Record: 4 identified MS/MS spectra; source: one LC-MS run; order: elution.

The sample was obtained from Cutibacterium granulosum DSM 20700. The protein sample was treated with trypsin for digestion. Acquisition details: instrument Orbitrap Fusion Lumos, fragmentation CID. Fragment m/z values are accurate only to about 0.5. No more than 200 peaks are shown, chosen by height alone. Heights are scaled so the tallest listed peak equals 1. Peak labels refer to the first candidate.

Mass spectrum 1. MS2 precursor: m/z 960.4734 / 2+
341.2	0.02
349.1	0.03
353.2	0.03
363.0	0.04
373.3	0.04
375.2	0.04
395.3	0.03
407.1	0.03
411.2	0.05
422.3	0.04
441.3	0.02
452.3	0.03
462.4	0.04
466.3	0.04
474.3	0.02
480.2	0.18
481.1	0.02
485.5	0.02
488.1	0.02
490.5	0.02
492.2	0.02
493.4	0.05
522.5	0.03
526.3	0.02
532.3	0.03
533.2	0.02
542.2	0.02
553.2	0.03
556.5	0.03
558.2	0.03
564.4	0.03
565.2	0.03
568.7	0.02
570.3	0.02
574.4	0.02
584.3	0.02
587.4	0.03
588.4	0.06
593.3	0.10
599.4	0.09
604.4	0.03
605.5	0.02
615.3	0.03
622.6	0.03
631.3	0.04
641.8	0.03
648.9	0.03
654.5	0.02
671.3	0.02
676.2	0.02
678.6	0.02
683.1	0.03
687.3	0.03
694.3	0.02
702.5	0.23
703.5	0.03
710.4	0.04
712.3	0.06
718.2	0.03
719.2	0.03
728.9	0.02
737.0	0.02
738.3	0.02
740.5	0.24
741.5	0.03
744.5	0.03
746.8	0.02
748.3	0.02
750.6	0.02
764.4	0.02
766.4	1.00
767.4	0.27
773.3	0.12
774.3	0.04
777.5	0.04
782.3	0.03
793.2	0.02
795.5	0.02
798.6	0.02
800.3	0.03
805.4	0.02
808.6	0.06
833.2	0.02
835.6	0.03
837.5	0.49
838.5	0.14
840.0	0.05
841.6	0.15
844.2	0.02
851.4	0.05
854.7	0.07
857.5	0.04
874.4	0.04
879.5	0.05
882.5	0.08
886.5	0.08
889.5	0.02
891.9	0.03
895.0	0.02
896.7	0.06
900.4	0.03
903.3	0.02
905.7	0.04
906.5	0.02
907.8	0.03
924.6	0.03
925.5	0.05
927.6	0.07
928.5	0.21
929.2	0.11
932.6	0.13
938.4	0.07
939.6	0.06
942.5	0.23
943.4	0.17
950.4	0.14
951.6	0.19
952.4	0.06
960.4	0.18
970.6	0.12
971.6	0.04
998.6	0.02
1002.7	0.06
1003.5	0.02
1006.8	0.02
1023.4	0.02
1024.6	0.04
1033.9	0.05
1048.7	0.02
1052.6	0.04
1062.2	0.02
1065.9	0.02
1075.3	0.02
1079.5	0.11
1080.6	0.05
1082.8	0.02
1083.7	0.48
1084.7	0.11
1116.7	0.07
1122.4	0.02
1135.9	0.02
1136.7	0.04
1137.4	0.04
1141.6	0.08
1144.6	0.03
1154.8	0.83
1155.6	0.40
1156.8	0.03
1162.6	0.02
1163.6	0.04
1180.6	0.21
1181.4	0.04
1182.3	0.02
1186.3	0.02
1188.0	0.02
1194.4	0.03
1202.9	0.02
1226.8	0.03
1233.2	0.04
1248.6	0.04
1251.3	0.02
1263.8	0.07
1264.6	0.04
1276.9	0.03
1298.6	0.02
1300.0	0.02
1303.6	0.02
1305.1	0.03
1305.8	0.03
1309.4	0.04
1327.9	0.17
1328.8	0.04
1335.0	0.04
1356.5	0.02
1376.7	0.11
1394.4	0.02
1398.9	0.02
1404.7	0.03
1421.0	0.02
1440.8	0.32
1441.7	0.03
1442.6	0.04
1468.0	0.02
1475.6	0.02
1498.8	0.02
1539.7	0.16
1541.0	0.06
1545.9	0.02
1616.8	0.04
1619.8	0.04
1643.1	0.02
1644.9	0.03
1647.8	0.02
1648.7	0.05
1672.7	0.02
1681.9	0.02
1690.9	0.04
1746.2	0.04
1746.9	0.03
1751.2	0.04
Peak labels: 375.2: y3, 452.3: a5, 462.4: b5-H2O, 480.2: b5, 481.1: b5 13C, 593.3: b6, 740.5: b7, 741.5: b7 13C, 766.4: y6, 767.4: y6 13C, 837.5: y7, 838.5: y7 13C, 841.6: b8, 882.5: y15^2+, 950.4: y8, 951.6: precursor-H2O^2+, 970.6: b9, 971.6: b9 13C, 1079.5: y9, 1080.6: y9 13C, 1083.7: b10, 1084.7: b10 13C, 1136.7: b11-H2O, 1154.8: b11, 1155.6: b11 13C, 1163.6: y10-NH3, 1180.6: y10, 1181.4: y10 13C, 1327.9: y11, 1328.8: y11 13C, 1440.8: y12, 1441.7: y12 13C, 1539.7: y13, 1616.8: b15, 1746.9: y15-NH3
Peptide call: GVSHVLFTEIAPM(ox)M(ox)AER (high)
PTMs: oxidation on M13 and oxidation on M14 | Calculated mass: 1918.9281 Da | Taxon: Cutibacterium granulosum | Stretches of unproven order: G1-V2, S3-H4, P12-M14, E16-R17

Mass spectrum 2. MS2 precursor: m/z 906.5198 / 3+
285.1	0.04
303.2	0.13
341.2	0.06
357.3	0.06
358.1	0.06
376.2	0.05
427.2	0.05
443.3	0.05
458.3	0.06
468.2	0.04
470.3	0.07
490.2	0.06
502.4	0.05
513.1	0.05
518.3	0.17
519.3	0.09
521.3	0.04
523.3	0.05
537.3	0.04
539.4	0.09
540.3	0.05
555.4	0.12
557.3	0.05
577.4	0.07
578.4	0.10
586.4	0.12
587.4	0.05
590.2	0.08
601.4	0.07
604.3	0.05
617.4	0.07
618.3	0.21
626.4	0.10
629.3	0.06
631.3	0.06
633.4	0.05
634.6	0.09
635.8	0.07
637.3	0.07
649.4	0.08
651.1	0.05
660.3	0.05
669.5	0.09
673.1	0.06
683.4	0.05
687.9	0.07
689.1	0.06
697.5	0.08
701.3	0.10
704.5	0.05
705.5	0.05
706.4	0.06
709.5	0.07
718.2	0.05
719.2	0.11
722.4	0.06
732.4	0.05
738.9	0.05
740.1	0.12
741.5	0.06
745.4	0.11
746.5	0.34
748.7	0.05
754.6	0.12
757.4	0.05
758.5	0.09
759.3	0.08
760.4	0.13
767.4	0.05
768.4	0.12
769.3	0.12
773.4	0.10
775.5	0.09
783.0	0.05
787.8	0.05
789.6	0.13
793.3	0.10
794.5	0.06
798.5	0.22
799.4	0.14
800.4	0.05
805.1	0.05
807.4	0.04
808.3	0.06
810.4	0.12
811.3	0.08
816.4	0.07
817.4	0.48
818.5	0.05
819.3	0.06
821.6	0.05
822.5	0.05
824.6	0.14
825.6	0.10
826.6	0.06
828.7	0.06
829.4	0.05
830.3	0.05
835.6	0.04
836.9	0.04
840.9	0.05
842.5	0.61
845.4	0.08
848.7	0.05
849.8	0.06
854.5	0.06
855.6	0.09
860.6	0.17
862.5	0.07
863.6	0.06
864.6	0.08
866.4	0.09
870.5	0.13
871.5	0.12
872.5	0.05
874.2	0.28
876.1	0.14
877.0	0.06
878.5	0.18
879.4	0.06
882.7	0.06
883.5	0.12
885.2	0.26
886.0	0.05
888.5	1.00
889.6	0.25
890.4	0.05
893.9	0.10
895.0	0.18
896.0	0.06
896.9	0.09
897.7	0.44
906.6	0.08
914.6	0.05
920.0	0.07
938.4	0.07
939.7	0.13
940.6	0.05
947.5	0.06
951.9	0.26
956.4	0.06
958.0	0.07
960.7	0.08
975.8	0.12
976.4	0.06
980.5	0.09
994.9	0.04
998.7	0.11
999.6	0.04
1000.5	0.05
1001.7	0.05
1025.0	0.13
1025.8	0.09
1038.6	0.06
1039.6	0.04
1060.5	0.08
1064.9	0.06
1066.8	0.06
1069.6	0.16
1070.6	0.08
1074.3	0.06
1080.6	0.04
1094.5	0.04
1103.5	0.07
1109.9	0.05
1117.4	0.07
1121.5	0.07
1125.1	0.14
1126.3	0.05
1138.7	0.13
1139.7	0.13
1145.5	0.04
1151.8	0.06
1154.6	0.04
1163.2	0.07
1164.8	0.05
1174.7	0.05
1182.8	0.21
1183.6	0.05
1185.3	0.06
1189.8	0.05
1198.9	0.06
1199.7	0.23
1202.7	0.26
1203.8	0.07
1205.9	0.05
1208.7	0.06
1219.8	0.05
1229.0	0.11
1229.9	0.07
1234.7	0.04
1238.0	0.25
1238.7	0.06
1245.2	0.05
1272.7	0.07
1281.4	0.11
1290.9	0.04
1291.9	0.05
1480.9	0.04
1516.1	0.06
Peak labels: 357.3: y3, 458.3: y4, 586.4: y5, 587.4: y5 13C, 701.3: y6 or y13-H2O^2+, 719.2: b14^2+, 745.4: y21^3+, 754.6: b8, 758.5: y14^2+, 798.5: y7, 799.4: y7 13C, 855.6: b9, 860.6: b17^2+, 980.5: y9-H2O, 998.7: y9, 999.6: y9 13C, 1069.6: y10, 1070.6: y10 13C, 1103.5: b11, 1182.8: y11, 1183.6: y11 13C, 1202.7: b12, 1203.8: b12 13C, 1238.0: b24^2+, 1281.4: y25^2+
Peptide call: RLGASVVATTM(ox)VPHVIASIPDKTLPK (high)
PTMs: oxidation on M11 | Calculated mass: 2716.5310 Da | Taxon: Cutibacterium granulosum | Stretches of unproven order: L2-S5, V6-A8, T10-M11, P13-H14, S18-I19, P20-D21, P25-K26

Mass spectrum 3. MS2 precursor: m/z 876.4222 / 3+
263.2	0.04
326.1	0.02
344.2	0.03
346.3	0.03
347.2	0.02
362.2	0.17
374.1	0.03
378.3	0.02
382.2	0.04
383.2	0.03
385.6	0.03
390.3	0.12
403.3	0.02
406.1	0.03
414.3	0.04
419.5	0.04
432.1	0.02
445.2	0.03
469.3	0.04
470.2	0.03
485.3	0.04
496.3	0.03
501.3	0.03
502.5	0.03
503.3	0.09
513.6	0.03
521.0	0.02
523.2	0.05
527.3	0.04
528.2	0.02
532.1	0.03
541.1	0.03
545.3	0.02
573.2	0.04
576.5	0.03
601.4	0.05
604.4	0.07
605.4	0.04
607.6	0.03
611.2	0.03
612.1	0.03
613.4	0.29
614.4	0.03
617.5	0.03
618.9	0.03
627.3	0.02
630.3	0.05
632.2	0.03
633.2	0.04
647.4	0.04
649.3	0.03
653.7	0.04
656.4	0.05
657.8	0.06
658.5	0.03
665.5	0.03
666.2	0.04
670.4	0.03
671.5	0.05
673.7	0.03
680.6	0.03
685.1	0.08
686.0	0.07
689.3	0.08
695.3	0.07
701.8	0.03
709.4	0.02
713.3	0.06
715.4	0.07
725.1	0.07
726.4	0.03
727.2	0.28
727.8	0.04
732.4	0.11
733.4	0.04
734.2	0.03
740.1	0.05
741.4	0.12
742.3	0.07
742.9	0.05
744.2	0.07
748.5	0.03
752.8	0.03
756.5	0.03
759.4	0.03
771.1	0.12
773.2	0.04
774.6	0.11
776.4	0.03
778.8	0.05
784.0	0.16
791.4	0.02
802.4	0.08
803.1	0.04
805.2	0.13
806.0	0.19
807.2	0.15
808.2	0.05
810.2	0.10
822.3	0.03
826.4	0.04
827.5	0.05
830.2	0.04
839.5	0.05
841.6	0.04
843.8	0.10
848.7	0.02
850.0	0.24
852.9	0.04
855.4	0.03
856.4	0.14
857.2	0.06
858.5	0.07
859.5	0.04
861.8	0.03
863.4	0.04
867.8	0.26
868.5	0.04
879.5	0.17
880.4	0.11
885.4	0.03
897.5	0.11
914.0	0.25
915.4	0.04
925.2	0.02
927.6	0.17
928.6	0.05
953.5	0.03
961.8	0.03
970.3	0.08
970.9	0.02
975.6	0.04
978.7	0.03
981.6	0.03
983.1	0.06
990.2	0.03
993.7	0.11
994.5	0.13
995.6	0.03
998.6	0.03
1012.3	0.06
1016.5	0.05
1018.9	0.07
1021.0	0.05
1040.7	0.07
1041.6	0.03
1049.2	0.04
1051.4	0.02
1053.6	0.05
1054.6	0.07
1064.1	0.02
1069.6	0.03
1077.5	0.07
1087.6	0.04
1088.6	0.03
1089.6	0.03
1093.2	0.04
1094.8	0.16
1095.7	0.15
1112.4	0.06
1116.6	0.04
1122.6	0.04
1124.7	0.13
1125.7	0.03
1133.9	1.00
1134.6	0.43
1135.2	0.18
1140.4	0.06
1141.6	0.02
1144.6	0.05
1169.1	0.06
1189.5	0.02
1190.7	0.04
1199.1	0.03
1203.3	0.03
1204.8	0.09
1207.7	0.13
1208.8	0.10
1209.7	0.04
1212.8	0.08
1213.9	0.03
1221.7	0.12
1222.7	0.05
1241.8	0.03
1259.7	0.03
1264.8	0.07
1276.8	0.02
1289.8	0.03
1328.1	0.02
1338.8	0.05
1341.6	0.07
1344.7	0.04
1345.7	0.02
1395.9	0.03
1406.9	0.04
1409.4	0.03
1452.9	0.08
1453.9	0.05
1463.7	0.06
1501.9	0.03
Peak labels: 362.2: b3, 689.3: b6, 771.1: y13^2+, 802.4: b7, 805.2: y21^3+, 843.8: y22^3+, 1016.5: b9, 1053.6: y8, 1087.6: b10, 1088.6: b10 13C, 1124.7: y9, 1125.7: y9 13C, 1133.9: y20^2+, 1144.6: b11, 1204.8: y10-NH3, 1221.7: y10, 1222.7: y10 13C, 1259.7: b12
Peptide call: VDM(ox)PETLTLAGDFPAPTQEQWHK (high)
PTMs: oxidation on M3 | Calculated mass: 2626.2374 Da | Stretches of unproven order: P4-T6, T8-L9, P16-K23

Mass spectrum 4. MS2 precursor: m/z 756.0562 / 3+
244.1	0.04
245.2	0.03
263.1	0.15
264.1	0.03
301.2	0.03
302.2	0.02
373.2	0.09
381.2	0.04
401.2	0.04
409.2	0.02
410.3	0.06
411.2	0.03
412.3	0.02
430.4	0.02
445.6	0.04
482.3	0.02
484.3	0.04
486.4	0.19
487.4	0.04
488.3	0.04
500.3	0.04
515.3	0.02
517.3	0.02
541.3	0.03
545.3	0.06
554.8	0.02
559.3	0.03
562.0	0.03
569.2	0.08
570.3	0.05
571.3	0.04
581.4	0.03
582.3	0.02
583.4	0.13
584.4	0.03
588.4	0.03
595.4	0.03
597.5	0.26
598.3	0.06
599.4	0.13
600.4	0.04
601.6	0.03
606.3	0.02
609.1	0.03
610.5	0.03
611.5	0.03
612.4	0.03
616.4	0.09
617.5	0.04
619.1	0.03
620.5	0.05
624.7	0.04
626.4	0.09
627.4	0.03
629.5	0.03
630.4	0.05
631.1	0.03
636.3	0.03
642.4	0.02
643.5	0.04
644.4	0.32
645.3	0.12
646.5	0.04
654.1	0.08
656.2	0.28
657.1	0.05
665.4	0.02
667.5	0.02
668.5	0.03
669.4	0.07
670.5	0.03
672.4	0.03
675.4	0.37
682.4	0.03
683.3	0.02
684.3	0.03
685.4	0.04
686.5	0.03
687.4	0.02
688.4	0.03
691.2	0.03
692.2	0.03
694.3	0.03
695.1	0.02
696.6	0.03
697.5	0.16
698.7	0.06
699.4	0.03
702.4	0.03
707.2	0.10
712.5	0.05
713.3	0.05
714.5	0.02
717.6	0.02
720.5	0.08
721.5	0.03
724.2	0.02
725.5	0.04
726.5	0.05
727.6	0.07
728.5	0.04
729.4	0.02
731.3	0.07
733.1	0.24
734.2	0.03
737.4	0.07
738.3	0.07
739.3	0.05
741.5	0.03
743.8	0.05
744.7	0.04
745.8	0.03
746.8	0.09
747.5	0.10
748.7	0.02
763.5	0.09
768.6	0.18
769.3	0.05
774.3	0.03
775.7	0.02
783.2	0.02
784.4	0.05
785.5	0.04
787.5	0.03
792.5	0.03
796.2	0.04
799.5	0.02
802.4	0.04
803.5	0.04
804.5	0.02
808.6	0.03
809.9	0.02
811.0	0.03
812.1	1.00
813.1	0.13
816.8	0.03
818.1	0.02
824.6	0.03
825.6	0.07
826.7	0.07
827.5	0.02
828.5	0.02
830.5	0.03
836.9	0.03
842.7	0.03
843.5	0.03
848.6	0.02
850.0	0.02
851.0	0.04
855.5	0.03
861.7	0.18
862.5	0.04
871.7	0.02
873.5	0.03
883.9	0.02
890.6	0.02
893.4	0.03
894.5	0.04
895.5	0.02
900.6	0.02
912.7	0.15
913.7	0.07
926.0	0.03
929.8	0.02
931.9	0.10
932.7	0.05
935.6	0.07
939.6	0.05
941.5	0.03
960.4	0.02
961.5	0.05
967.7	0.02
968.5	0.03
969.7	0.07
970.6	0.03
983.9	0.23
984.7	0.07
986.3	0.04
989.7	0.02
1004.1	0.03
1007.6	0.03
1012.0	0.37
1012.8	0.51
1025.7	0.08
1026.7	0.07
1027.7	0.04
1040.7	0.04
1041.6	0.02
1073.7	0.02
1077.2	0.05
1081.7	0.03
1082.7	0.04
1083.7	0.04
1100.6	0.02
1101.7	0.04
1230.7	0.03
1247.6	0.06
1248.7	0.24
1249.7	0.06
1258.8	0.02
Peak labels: 301.2: b3, 373.2: y3, 486.4: y4, 487.4: y4 13C, 545.3: b5, 583.4: y5, 584.4: y5 13C, 597.5: y11^2+, 616.4: a6, 626.4: b6-H2O, 627.4: b6-H2O 13C, 644.4: b6, 645.3: b6 13C, 654.1: y12^2+, 656.2: y19^3+, 675.4: y20^3+, 697.5: y13^2+, 720.5: y6, 721.5: y6 13C, 733.1: y14^2+, 768.6: y15^2+, 812.1: y16^2+, 861.7: y17^2+, 890.6: y8, 983.9: y19^2+, 1012.0: y20^2+
Peptide call: GWGPFVSAASLGMDAVHPIPTR (high)
PTMs: none | Calculated mass: 2265.1365 Da | Stretches of unproven order: G1-W2, P4-F5, G12-D14, A15-V16, P20-R22